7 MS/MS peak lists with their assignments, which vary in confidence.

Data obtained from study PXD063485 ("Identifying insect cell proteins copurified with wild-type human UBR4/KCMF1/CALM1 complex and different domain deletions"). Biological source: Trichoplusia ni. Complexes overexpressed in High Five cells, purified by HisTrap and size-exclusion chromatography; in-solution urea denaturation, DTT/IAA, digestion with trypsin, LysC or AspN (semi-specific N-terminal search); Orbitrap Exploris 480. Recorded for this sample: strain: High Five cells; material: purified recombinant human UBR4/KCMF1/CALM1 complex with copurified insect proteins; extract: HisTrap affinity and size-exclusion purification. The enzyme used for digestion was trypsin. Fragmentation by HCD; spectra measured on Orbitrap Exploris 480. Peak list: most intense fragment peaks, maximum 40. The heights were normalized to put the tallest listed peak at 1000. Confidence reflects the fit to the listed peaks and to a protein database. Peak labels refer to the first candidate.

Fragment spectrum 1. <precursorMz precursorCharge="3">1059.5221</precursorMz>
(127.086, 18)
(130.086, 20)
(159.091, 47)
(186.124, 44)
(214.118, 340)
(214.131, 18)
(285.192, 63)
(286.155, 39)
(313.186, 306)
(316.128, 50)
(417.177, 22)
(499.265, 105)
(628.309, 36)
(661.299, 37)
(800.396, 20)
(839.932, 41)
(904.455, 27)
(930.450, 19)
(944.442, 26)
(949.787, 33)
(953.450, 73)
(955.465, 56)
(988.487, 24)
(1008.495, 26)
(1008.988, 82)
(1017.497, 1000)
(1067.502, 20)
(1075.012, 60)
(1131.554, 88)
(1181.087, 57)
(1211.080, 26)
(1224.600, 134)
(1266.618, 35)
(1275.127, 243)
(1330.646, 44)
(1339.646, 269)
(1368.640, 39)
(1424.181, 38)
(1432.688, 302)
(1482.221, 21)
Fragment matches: 661.30 = y5+ | 839.93 = y14++ | 904.46 = y15++ +E | 1017.50 = y17++ +PE | 1075.01 = y18++ +D | 1131.55 = y19++ +L | 1181.09 = y20++ +V | 1224.60 = y21++ +S | 1275.13 = y22++ +T | 1339.65 = y23++ +E | 1432.69 = y24++ +W | 955.47 = y24+++ | 1482.22 = y25++ +V | 988.49 = y25+++ | 214.12 = b2+ +(carb)-GL | 313.19 = b3+ +V | 499.27 = b4+ +W | 628.31 = b5+ +E | 130.09 = y1-NH3+ | 1008.50 = y17-H2O++ | 1008.99 = y17-NH3++ | 1266.62 = y22-NH3++ | 1330.65 = y23-H2O++ | 1424.18 = y24-NH3++ | 186.12 = a2+ | 285.19 = a3+ | 214.13 = int(RG) | 286.16 = int(VW) | 316.13 = int(WE) | 417.18 = int(WET) | 159.09 = immonium W
Best hit: (carb)-GLVWETSVLDPEEGIRFRGMSIPEC(cam)QK, probability 0.40; else another sequence or form, probability 0.60

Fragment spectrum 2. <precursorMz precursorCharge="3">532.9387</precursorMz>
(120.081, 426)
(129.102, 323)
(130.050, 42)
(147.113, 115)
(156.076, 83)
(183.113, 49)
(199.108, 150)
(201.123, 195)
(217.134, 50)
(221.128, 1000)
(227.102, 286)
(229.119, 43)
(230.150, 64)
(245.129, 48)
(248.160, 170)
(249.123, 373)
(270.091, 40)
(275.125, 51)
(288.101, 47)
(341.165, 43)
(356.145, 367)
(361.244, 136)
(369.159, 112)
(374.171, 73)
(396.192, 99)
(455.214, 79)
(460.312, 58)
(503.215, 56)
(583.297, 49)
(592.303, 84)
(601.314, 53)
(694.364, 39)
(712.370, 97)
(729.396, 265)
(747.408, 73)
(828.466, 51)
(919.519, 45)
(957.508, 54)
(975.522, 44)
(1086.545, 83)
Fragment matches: 147.11 = y1+ +K | 248.16 = y2+ +T | 361.24 = y3+ +L | 460.31 = y4+ +V | 747.41 = y7+ +S(-h2o)SM | 975.52 = y9+ +EV | 601.31 = y11++ +PE | 249.12 = b2+ +TF | 396.19 = b3+ +F | 129.10 = y1-H2O+ | 230.15 = y2-H2O+ | 729.40 = y7-H2O+ | 828.47 = y8-H2O+ | 957.51 = y9-H2O+ | 1086.55 = y10-H2O+ | 592.30 = y11-H2O++ | 221.13 = a2+ | 199.11 = int(PE-CO) | 201.12 = int(EV-CO) | 217.13 = int(FP-CO) | 227.10 = int(PE) | 229.12 = int(EV) | 245.13 = int(FP) | 270.09 = int(S(-h2o)SM-H2O) | 288.10 = int(S(-h2o)SM) | 356.15 = int(PEE) | 374.17 = int(FPE) | 455.21 = int(PEEV) | 503.22 = int(FPEE) | 120.08 = immonium F
Best hit: TFFPEEVS(-h2o)SMVLTK, probability 0.45; else TFFPEEVSS(-h2o)MVLTK, probability 0.45
Positional isomers that this scan does not fully resolve.

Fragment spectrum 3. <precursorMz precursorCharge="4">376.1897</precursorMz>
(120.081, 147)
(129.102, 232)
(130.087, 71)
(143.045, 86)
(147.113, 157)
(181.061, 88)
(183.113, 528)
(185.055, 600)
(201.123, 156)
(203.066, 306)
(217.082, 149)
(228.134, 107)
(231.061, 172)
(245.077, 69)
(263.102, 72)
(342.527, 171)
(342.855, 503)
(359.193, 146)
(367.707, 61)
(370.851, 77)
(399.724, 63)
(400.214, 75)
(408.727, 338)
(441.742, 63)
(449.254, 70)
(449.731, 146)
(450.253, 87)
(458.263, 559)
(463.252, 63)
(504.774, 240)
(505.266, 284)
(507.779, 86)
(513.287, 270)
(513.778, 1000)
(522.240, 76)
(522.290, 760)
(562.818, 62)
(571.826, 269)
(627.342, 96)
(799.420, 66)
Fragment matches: 147.11 = y1+ +K | 359.19 = y5++ | 408.73 = y6++ +V | 458.26 = y7++ +V | 522.29 = y8++ +Q | 571.83 = y9++ +V | 231.06 = b2+ +DD | 129.10 = y1-H2O+ | 130.09 = y1-NH3+ | 799.42 = y6-NH3+ | 400.21 = y6-NH3++ | 513.78 = y8-NH3++ | 627.34 = y10-H2O++ | 203.07 = a2+ | 217.08 = int(DE-CO) | 228.13 = int(VQ) | 245.08 = int(DE)
Best hit: DDEVQVVRGH(cam)YK, probability 0.70; else another sequence or form, probability 0.30

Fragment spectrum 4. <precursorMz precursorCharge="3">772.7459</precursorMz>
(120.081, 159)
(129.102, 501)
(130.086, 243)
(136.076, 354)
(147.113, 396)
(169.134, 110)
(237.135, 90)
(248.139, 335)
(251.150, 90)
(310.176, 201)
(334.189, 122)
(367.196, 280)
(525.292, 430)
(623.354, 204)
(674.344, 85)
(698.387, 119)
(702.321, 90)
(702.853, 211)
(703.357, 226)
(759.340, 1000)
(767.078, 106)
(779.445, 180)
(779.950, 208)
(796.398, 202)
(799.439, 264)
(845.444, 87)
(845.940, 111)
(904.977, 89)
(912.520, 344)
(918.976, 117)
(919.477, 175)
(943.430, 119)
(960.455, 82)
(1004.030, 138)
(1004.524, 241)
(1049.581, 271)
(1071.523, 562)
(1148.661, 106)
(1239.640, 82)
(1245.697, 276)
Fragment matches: 147.11 = y1+ +K | 310.18 = y2+ +Y | 367.20 = y3+ +G | 698.39 = y6+ +AFI | 799.44 = y7+ +T | 912.52 = y8+ +L | 1049.58 = y9+ +H | 525.29 = y9++ | 1148.66 = y10+ +V | 1245.70 = y11+ +P | 623.35 = y11++ | 779.45 = y14++ +PSK | 759.34 = b6+ | 943.43 = b8+ +PS | 1071.52 = b9+ +K | 702.85 = b12++ +PVH | 845.44 = b15++ +LTA | 918.98 = b16++ +F | 1004.03 = b18++ +IG | 129.10 = y1-H2O+ | 130.09 = y1-NH3+ | 248.14 = a2+ | 767.08 = precursor-NH3+++ | 237.14 = int(VH) | 251.15 = int(HL) | 334.19 = int(PVH) | 120.08 = immonium F | 136.08 = immonium Y | 703.36 = b12++ isotope | 779.95 = y14++ isotope | 845.94 = b15++ isotope | 919.48 = b16++ isotope | 1004.52 = b18++ isotope
Best hit: (cam)-AFPRDDPSKPVHLTAFIGYK, probability 0.55; else AFPRDD(cam)PSKPVHLTAFIGYK, probability 0.05; else AFPRD(cam)DPSKPVHLTAFIGYK, probability 0.05; else another sequence or form, probability 0.35
Positional isomers that this scan does not fully resolve.

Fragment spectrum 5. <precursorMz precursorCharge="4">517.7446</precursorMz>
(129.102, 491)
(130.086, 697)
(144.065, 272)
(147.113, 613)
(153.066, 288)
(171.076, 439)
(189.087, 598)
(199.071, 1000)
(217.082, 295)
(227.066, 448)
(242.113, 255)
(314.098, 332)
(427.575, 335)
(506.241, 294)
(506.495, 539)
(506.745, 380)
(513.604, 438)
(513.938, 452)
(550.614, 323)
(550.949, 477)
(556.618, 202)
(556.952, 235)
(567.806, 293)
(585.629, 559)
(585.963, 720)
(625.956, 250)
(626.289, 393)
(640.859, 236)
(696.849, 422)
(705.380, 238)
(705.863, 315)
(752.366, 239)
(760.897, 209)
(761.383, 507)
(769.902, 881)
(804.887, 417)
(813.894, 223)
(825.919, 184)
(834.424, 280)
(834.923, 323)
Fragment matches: 147.11 = y1+ +K | 640.86 = y10++ | 427.58 = y10+++ | 705.38 = y11++ +E | 769.90 = y12++ +E | 513.60 = y12+++ | 834.42 = y13++ +E | 556.62 = y13+++ | 217.08 = b2+ +DT | 129.10 = y1-H2O+ | 130.09 = y1-NH3+ | 760.90 = y12-H2O++ | 761.38 = y12-NH3++ | 199.07 = b2-H2O+ | 314.10 = b3-H2O+ | 189.09 = a2+ | 513.94 = y12+++ isotope | 556.95 = y13+++ isotope | 834.92 = y13++ isotope
Best hit: DTDS(-h2o)EEEIREAFRVFDK, probability 0.15; else DTD(-h2o)SEEEIREAFRVFDK, probability 0.10; else DT(-h2o)DSEEEIREAFRVFDK, probability 0.05; else another sequence or form, probability 0.70
Positional isomers that this scan does not fully resolve.

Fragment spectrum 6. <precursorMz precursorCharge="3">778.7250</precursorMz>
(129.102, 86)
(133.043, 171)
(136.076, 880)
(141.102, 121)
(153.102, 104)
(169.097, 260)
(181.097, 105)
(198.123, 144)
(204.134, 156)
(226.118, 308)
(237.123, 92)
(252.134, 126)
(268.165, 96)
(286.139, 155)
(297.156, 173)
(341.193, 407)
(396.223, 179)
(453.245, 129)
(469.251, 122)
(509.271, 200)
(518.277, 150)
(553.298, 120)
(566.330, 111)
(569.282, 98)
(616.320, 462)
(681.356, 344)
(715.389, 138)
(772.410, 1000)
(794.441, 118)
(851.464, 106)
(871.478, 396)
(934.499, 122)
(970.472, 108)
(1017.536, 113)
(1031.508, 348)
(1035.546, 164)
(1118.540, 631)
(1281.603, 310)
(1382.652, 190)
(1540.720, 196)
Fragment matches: 204.13 = y2+ +GK | 341.19 = y3+ +H | 469.25 = y4+ +Q | 616.32 = y5+ +F | 715.39 = y6+ +V | 772.41 = y7+ +G | 871.48 = y8+ +V | 1031.51 = y9+ +C(cam) | 1118.54 = y10+ +S | 1281.60 = y11+ +Y | 1382.65 = y12+ +T | 1540.72 = y14+ +GT | 226.12 = b2+ +(cam)-AP | 297.16 = b3+ +A | 396.22 = b4+ +V | 453.25 = b5+ +G | 566.33 = b6+ +I | 681.36 = b7+ +D | 794.44 = b8+ +L | 851.46 = b9+ +G | 129.10 = y1-H2O+ | 934.50 = b10-H2O+ | 1035.55 = b11-H2O+ | 198.12 = a2+ | 141.10 = int(PA-CO) | 169.10 = int(PA) | 268.17 = int(PAV) | 286.14 = int(GID) | 553.30 = int(PAVGID) | 133.04 = immonium C(cam) | 136.08 = immonium Y
Best hit: (cam)-APAVGIDLGTTYSC(cam)VGVFQHGK, probability 0.75; else another sequence or form, probability 0.25

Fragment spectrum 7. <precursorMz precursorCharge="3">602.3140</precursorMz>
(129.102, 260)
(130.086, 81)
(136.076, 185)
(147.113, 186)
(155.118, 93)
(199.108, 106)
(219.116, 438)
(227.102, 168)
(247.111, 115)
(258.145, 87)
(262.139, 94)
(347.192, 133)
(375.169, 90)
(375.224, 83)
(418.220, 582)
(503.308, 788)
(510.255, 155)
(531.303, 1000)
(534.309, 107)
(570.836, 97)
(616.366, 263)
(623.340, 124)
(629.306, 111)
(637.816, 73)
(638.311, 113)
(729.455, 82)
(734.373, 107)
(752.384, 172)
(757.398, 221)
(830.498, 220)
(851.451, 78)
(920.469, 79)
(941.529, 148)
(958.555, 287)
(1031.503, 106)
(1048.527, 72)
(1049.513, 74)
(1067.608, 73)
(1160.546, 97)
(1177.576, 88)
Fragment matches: 147.11 = y1+ +K | 347.19 = y3+ +AE | 510.26 = y4+ +Y | 623.34 = y5+ +L | 752.38 = y6+ +E | 851.45 = y7+ +V | 920.47 = y8+ +S(-h2o) | 1048.53 = y9+ +Q | 1177.58 = y10+ +E | 637.82 = y11++ +P | 418.22 = b3+ +RFN | 531.30 = b4+ +I | 757.40 = b6+ +PE | 129.10 = y1-H2O+ | 130.09 = y1-NH3+ | 258.15 = y2-H2O+ | 734.37 = y6-H2O+ | 1031.50 = y9-NH3+ | 1160.55 = y10-NH3+ | 629.31 = y11-NH3++ | 503.31 = a4+ | 199.11 = int(PE-CO) | 227.10 = int(PE) | 136.08 = immonium Y
Best hit: RFNIPEQS(-h2o)VELYAEK, probability 0.90
Formula: C82H125N21O25
Precursor error: +2.6 ppm
Bonds covered: 11 of 14